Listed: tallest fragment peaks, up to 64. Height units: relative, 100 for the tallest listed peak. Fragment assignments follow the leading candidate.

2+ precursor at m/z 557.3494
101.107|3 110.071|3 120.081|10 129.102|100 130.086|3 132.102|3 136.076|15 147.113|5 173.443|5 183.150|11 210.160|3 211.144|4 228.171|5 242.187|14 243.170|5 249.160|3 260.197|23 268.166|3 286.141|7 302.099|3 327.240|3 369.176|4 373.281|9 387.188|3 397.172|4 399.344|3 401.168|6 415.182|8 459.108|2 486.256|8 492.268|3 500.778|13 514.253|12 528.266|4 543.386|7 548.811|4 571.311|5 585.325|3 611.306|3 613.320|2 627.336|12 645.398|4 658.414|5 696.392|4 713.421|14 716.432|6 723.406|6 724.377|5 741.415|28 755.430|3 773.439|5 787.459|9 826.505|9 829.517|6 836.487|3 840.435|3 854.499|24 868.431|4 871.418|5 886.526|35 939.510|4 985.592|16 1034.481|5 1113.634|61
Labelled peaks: 101.107 (a1), 132.102 (y1), 210.160 (b2-H2O), 211.144 (b2-NH3), 228.171 (b2), 242.187 (y2-H2O), 243.170 (y2-NH3), 260.197 (y2), 286.141 (internal DGI), 302.099 (internal EDG), 327.240 (b3), 373.281 (y3), 401.168 (internal VEDG), 415.182 (internal EDGI), 543.386 (y5), 571.311 (b5), 611.306 (b6-NH3), 658.414 (y6), 713.421 (a7), 723.406 (b7-H2O), 741.415 (b7), 787.459 (y7), 826.505 (a8), 836.487 (b8-H2O), 854.499 (b8), 886.526 (y8), 985.592 (y9)
First choice: KVVEDGILKL (confidence 99%)
Theoretical neutral mass: 1112.6805 Da; Share of listed intensity explained: 43%; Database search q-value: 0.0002; Protein match: Catenin alpha-1 (CTNNA1, P35221); Organism: Homo sapiens; Order not fixed by the main ion series: G6-I7

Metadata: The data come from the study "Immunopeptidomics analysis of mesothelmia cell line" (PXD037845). The analysed material came from Homo sapiens. The peptides were not produced by a protease digestion step. Spectrometer: Orbitrap Fusion.